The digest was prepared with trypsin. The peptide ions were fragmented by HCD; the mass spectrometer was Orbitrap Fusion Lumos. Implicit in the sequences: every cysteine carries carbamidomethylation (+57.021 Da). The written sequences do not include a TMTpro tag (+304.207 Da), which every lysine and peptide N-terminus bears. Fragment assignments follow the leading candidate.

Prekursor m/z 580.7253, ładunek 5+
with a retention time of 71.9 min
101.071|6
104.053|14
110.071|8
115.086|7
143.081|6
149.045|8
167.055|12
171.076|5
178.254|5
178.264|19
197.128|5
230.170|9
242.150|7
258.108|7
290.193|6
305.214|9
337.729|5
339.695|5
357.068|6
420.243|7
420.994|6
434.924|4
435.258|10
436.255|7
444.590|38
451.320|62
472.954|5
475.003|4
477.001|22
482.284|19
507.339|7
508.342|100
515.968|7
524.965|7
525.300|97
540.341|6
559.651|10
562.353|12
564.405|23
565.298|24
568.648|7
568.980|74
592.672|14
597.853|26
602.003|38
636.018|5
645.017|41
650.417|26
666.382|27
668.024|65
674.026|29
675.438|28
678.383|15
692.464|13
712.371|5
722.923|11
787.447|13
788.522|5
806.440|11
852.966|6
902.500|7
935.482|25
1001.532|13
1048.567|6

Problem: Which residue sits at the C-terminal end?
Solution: It is lysine (K).

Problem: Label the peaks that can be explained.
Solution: 104.05 imm(M); 110.07 imm(H); 115.09 int(AA-CO); 143.08 int(AA); 242.15 int(VAA); 290.19 y_3(2+); 305.21 cleaved tag; 420.24 b_1; 444.59 b_6(3+); 451.32 y_1; 482.28 b_7(3+); 508.34 y_2; 525.30 b_8(3+); 540.34 b_4(2+); 562.35 y_3-NH3; 568.98 b_9(3+); 597.85 b_5(2+); 602.00 b_10(3+); 645.02 b_11(3+); 650.42 y_4; 666.38 b_6(2+); 674.03 b_12(3+); 722.92 b_7(2+); 787.45 b_8(2+); 852.97 b_9(2+); 902.50 b_10(2+); 1001.53 b_12-H2O(2+)

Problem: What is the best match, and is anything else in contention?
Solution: DLNKDHIEMVESMVAAGK (near certain)
Likely co-fragmented peptide: MELQEIQLK [z=3] - 564.41 y_2; 565.30 b_2; 678.38 b_3; 692.46 y_3; 806.44 b_4; 935.48 b_5; 1048.57 b_6